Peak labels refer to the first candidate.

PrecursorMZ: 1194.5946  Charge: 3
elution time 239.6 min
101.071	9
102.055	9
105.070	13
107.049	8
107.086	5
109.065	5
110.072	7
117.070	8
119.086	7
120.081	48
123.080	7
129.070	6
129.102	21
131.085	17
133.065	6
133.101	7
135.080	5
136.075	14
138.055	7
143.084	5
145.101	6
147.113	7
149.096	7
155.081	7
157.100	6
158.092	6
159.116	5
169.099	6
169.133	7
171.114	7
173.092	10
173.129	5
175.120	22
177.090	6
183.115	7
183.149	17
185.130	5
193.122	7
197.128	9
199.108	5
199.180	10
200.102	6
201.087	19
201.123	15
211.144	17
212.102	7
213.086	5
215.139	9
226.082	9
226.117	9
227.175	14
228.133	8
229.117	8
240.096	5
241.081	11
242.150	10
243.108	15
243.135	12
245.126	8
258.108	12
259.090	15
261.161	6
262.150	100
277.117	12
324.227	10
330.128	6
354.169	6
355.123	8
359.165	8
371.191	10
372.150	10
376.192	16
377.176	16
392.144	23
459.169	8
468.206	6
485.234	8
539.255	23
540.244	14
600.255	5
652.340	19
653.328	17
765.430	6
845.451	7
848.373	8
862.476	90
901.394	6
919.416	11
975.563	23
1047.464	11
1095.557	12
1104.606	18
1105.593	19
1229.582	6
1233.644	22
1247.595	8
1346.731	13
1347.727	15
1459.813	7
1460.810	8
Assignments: imm(Q) (101.071), imm(E) (102.055), imm(F) (120.081), imm(Y) (136.075), y1-NH3 (158.092), a2 (173.092), int(TV-CO) (173.129), y1 (175.120), int(LP-CO) (183.149), int(LL-CO) (199.180), int(AQ) (200.102), b2 (201.087), int(TV) (201.123), int(LP) (211.144), int(EL-CO) (215.139), int(LL) (227.175), int(LN) (228.133), int(DL) (229.117), int(QE-H2O) (240.096), int(EE-H2O) (241.081), int(NQ) (243.108), int(EL) (243.135), y2-NH3 (245.126), int(QE) (258.108), int(EE) (259.090), y2 (262.150), int(EF) (277.117), int(LPI) (324.227), b3 (330.128), y3-NH3 (359.165), int(QEL) (371.191), int(NQE) (372.150), y3 (376.192), int(FED) (392.144), b4 (459.169), int(LNQE) (485.234), y4 (539.255), y5 (652.340), y6 (765.430), y7-NH3 (845.451), b7 (848.373), y7 (862.476), b8-H2O (901.394), b8 (919.416), y8 (975.563), b9 (1047.464), y9 (1104.606), b11-H2O (1229.582), y10 (1233.644), b11 (1247.595), y11 (1346.731), y11 iso1 (1347.727), y12 (1459.813), y12 iso1 (1460.810)
Peptide: AEEEFNKAQTVFEDLNQELLEELPILYNSR [99%]
Error: +1.3 ppm | Matched intensity: 69% | Bonds covered: 19 of 29 | Protein: Bridging integrator 2 (BIN2, Q9UBW5) | Taxon: Homo sapiens | Neutral mass: 3580.762 Da | Order taken from the database: A1-E2, F5-K7, T10-V11, F12-E18

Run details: Sample from Homo sapiens. Sample conditions: material: peripheral blood mononuclear cells; treatment: untreated control; extract: cytoplasmic proteins; method: LC-MS/MS, Q Exactive. Digestion of the proteins employed trypsin. These are HCD spectra.